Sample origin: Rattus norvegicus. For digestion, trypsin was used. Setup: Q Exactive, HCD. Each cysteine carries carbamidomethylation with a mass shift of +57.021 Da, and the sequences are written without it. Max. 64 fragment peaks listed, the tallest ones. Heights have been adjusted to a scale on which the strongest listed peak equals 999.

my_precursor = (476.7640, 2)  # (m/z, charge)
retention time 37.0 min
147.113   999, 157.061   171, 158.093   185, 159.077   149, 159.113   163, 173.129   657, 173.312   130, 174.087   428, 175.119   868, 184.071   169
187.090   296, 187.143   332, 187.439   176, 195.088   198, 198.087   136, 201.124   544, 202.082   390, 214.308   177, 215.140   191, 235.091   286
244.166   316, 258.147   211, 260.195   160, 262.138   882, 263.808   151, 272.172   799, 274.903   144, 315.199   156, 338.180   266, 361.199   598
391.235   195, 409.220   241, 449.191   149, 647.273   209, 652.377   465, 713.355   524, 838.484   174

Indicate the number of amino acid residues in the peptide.
9 residues.

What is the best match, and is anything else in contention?
NSVSLHAPK 0.99

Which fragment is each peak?
147.113 (y1) | 174.087 (a2) | 184.071 (b2-H2O) | 202.082 (b2) | 244.166 (y2) | 338.180 (internal-SLH) | 409.220 (internal-SLHA) | 652.377 (y6) | 838.484 (y8)

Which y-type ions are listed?
y1, y2, y6 and y8.

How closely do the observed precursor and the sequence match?
The mass error is -0.3 ppm, as the calculated m/z is 476.7642.

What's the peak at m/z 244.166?
Assignment for m/z 244.166: y2, i.e. the last 2 residues (PK), charge 1+.